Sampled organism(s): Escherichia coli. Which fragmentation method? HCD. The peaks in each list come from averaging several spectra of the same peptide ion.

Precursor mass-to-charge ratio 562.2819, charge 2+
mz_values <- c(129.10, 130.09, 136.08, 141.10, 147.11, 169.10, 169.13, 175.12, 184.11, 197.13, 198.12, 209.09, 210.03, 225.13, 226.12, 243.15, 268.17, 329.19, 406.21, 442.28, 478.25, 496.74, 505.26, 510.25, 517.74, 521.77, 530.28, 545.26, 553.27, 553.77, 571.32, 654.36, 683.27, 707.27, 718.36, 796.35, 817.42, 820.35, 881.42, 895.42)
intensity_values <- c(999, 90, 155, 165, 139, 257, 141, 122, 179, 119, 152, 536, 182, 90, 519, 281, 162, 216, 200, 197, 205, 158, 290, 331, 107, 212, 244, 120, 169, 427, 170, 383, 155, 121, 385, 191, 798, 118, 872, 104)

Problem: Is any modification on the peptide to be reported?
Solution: Yes, this peptide has oxidation on M4.

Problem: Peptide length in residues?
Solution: 9 residues long.

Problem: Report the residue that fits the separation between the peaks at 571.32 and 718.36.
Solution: The spacing of 147.04 matches methionine (M) with oxidation, whose residue mass is 147.04.

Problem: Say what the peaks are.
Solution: 881.42 y(7), 817.42 y(7)-CH4SO, 226.12 b(2)-NH3, 553.77 precursor-NH3 2+, 718.36 y(6), 654.36 y(6)-CH4SO, 505.26 y(8) 2+, 243.15 b(2), 530.28 precursor-CH4SO 2+, 329.19 y(3), 406.21 b(3), 442.28 y(4), 571.32 y(5), 268.17 internal LGP, 136.08 Imm-Y, 175.12 y(1), 225.13 b(2)-H2O

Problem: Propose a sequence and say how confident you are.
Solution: NKYM[+15.9949]ELGPR (99%)

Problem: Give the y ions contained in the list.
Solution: y1, y3, y4, y5, y6, y7 and y8.